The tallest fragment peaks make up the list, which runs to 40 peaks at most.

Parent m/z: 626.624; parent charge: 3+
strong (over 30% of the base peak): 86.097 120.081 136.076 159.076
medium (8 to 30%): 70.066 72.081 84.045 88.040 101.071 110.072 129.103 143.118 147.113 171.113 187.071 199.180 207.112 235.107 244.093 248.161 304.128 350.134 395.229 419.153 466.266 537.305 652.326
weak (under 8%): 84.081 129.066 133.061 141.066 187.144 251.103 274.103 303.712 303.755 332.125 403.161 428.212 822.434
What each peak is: 147.113 is y1 +K; 248.161 is y2 +T; 395.229 is y3 +F; 466.266 is y4 +A; 537.305 is y5 +A; 652.326 is y6 +D; 822.434 is y8 +GL; 187.071 is b2 +DA; 350.134 is b3 +Y; 129.103 is y1-H2O; 332.125 is b3-H2O; 419.153 is b4-H2O; 88.040 is a1; 159.076 is a2; 129.066 is internal AG; 143.118 is internal GL-CO; 171.113 is internal GL; 207.112 is internal AY-CO; 235.107 is internal AY; 244.093 is internal DQ; 251.103 is internal YS; 274.103 is internal SAD; 84.045 is Imm-Q-NH3; 84.081 is Imm-K-NH3; 86.097 is Imm-L/I; 101.071 is Imm-Q; 120.081 is Imm-F; 136.076 is Imm-Y
Assignment: DAYSFSADQAGLDAAFTK
Probability correct: 99%
Other possibilities: -
PTMs: none; Monoisotopic mass: 1876.8479 Da; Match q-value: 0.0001; Protein match: Proline--tRNA ligase (proS, A0ABM9MRV8); Residues: 159-176; Precursor neutral mass: 1876.850 Da; Residues the ladder does not order: D1-A2, S4-A10, G11-L12

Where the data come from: The origin of the sample is Fructobacillus tropaeoli. The sample: strain: CRL 2034; material: cell-free extract; medium: MRSf; time: 24 h growth; extract: size-exclusion chromatography selenium peak fraction, trypsin digest. The proteins had been digested by trypsin. Instrument and fragmentation method: Q Exactive HF, HCD.